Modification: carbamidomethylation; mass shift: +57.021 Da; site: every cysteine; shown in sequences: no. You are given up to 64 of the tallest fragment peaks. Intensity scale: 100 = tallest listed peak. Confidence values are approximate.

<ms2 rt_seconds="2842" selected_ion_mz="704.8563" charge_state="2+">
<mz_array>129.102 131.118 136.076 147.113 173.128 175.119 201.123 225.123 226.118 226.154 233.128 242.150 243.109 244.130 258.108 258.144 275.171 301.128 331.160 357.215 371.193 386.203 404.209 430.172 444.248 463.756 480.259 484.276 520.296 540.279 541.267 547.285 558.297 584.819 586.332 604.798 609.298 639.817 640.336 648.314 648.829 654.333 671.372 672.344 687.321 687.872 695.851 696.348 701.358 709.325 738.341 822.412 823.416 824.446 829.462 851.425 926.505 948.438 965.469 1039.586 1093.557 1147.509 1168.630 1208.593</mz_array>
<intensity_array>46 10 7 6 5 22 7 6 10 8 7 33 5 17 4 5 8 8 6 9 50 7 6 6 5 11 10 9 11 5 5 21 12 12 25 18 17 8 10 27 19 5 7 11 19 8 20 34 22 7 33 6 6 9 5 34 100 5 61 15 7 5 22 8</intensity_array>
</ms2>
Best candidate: LSDKNLEEYAAR [99%]
PTMs: none
Chemical formula: C60H97N17O22
Theoretical neutral mass: 1407.6994 Da
Error: -1.0 ppm
Cleavages seen: 9 of 11
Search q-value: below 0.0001
Organism: Bacteroides intestinalis
Explained peaks: y8+ 965.47, y7+ 851.43, precursor-NH3++ 696.35, y6+ 738.34, y11++ 648.31, y1+ 175.12, y9++ 547.29, precursor-H2O++ 695.85, y10++ 604.80, y5+ 609.30, y4+ 480.26, y10+ 1208.59, b2+ 201.12, y9+ 1093.56, immonium Y 136.08, b6+ 671.37, internal SDK 331.16, a2+ 173.13, b4+ 444.25, b5-H2O+ 540.28, y8-NH3+ 948.44

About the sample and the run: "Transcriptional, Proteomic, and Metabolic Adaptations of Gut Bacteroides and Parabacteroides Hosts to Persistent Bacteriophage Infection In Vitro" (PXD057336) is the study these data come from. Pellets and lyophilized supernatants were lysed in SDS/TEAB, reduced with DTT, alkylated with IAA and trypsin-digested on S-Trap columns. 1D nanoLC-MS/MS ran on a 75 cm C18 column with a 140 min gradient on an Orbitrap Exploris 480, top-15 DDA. For digestion, trypsin was used. Instrument and fragmentation method: Orbitrap Exploris 480, HCD.